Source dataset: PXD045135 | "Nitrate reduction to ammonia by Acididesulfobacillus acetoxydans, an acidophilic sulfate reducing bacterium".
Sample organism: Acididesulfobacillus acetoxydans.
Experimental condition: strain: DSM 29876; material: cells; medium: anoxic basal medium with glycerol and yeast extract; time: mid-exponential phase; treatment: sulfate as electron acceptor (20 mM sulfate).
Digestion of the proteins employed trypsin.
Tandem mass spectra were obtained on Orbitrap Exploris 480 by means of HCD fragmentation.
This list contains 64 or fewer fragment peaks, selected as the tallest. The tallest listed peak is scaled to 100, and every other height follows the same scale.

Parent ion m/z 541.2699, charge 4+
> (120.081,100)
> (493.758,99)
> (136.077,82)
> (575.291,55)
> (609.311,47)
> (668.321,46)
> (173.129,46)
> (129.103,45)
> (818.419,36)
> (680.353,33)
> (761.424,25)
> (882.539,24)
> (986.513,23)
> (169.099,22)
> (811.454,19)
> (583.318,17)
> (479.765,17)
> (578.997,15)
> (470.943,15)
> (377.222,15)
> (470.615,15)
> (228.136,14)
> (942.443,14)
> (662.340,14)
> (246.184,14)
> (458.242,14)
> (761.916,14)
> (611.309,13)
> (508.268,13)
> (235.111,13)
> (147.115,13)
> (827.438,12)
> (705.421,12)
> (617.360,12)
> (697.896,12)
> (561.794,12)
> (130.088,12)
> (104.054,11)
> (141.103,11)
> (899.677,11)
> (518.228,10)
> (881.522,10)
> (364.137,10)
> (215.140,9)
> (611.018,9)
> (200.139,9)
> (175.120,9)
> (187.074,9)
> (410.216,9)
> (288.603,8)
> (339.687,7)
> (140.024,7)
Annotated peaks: 147.115 is y1 +K, 246.184 is y2 +V, 377.222 is y3 +M, 508.268 is y4 +M, 609.311 is y5 +T, 680.353 is y6 +A, 942.443 is y8 +DF, 200.139 is b2 +AK, 818.419 is b7, 458.242 is b8++ +P, 986.513 is b9 +A, 493.758 is b9++, 575.291 is b10++ +Y, 668.321 is b12++ +AD, 129.103 is y1-H2O, 130.088 is y1-NH3, 662.340 is y6-H2O, 141.103 is internal PA-CO, 169.099 is internal PA, 187.074 is internal AD, 235.111 is internal AY, 364.137 is internal TMM, 518.228 is internal PAYAD, 104.054 is immonium M, 120.081 is immonium F, 136.077 is immonium Y
Ranked matches:
1) AKRFEADPAYADFATMMVK - secure
PTMs: none
Mass error: +7.8 ppm
Intensity explained: 67%
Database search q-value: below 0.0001
Protein: Formate--tetrahydrofolate ligase (fhs, A0A8S0VVP6)
Position in protein: 499-517
Neutral mass: 2161.050 Da